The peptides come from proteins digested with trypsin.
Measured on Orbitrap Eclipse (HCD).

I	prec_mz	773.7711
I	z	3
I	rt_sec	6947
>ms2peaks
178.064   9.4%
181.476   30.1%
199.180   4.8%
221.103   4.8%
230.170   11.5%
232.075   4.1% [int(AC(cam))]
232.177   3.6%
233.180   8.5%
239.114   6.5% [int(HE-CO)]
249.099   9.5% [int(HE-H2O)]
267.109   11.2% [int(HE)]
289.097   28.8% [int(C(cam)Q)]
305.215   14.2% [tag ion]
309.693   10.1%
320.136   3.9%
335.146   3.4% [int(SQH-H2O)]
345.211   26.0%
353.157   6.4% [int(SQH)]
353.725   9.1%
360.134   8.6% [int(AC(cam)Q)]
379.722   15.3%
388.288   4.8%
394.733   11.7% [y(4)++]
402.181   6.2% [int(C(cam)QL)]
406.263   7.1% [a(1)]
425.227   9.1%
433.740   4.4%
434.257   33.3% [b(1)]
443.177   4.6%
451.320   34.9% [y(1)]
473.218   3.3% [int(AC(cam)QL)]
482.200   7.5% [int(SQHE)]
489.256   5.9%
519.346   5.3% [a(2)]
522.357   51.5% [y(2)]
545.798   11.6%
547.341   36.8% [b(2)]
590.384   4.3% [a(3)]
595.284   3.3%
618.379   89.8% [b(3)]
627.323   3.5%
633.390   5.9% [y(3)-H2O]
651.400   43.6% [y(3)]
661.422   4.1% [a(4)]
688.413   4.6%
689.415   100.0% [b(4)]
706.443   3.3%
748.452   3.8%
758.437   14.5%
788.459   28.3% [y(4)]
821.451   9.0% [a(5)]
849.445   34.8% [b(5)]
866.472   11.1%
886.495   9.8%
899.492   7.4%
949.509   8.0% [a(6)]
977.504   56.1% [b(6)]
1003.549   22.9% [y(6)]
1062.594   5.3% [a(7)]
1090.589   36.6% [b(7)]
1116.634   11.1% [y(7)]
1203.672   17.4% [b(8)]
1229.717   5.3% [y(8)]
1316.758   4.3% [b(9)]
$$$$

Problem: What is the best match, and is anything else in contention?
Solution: (tmtpro)-ELAAC(cam)QLLISQHEAK(tmtpro)
Match probability: 0.99

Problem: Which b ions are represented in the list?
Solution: b1, b2, b3, b4, b5, b6, b7, b8 and b9.

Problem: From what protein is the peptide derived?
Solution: Kinesin heavy chain isoform 5C (KIF5C, O60282, Homo sapiens), residues 625 to 639 (other genes whose proteins hold it: 3).

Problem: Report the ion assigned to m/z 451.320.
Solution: Ion y(1) is the peak at m/z 451.320: the last residue (K), charge 1+.

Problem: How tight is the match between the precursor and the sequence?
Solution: Computed m/z 773.7711, giving +0.1 ppm error.